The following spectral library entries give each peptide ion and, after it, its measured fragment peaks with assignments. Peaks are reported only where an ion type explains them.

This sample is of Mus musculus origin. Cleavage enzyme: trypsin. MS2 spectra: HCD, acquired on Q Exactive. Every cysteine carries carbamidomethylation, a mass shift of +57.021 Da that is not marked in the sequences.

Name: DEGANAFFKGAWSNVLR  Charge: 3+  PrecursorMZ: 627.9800
	158.092=0.121 y1-17
	159.091=0.561 immonium W
	175.119=0.268 y1
	217.081=0.987 a2
	243.108=0.162 int GAN
	245.076=0.465 b2
	288.204=0.075 y2
	302.095=0.291 b3
	314.145=0.157 int GANA
	333.155=0.173 int NAF
	501.313=0.121 y4
	515.791=0.172 y9^2
	588.344=0.288 y5
	755.407=0.070 y13^2
	774.422=0.256 y6
	819.429=0.132 y15^2
	845.458=0.231 y7
	902.482=1.000 y8
	1030.578=0.335 y9
	1177.641=0.344 y10
	1324.712=0.098 y11
Posterior probability: 0.99